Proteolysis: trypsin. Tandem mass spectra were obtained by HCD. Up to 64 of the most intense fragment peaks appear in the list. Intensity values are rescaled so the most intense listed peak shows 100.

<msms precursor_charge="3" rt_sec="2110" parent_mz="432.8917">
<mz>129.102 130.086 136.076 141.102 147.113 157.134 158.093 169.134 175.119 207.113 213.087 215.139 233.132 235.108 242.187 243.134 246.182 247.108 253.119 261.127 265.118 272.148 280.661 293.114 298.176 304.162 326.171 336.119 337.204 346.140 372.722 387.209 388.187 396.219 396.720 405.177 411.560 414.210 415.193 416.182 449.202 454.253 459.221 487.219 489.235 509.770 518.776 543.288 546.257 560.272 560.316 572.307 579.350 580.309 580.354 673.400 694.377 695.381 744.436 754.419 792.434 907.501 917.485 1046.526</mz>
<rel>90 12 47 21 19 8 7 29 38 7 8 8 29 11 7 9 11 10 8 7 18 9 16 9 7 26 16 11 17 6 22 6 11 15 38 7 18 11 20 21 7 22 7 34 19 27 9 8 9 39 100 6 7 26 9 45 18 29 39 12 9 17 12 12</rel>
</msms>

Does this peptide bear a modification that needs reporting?
Yes. Mods: oxidation on M1.

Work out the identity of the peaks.
175.119 = y1; 304.162 = y2; 560.316 = y4; 280.661 = y4^2+; 673.400 = y5; 337.204 = y5^2+; 744.436 = y6; 372.722 = y6^2+; 907.501 = y7; 454.253 = y7^2+; 518.776 = y8^2+; 261.127 = b2; 158.093 = y1-NH3; 414.210 = y3-H2O; 415.193 = y3-NH3; 543.288 = y4-NH3; 272.148 = y4-NH3^2+; 509.770 = y8-H2O^2+; 326.171 = b3-CH4SO; 489.235 = b4-CH4SO; 560.272 = b5-CH4SO; 233.132 = a2; 411.560 = parent-CH4SO^3+; 207.113 = int. YA-CO; 215.139 = int. LE-CO; 235.108 = int. YA; 242.187 = int. LK; 243.134 = int. LE; 265.118 = int. EY-CO; 293.114 = int. EY; 136.076 = imm Y

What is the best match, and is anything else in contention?
M[Oxidation]LEYALKQER (0.99)